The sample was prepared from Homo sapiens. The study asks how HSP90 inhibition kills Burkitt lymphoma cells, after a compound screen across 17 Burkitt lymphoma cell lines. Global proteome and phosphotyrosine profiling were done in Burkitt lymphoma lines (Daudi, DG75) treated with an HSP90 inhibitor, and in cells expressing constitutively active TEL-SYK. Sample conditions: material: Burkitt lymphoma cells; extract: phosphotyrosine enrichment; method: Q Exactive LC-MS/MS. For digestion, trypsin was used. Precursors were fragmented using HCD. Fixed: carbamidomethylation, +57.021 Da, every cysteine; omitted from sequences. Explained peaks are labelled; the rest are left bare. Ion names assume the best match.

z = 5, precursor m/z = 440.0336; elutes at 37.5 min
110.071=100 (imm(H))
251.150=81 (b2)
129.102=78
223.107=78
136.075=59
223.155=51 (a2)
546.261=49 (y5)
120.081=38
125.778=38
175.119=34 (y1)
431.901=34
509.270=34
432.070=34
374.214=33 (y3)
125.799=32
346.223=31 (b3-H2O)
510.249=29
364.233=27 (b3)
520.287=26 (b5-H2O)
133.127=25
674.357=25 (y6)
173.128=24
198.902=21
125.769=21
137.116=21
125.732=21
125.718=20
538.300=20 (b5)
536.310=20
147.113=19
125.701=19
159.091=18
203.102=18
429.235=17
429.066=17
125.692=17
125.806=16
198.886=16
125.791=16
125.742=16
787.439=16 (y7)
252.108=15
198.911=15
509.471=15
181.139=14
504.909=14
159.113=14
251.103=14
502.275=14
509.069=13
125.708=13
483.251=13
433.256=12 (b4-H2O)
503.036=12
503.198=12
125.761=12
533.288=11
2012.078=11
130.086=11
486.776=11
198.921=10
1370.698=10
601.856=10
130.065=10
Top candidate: HLISSLQNHNHQLKGDAQR
Chance of being right: 90%
Modifications: none
Elemental formula: C92H150N34O29
Theoretical neutral mass: 2195.1308 Da
Error: +0.4 ppm
Explained intensity: 32%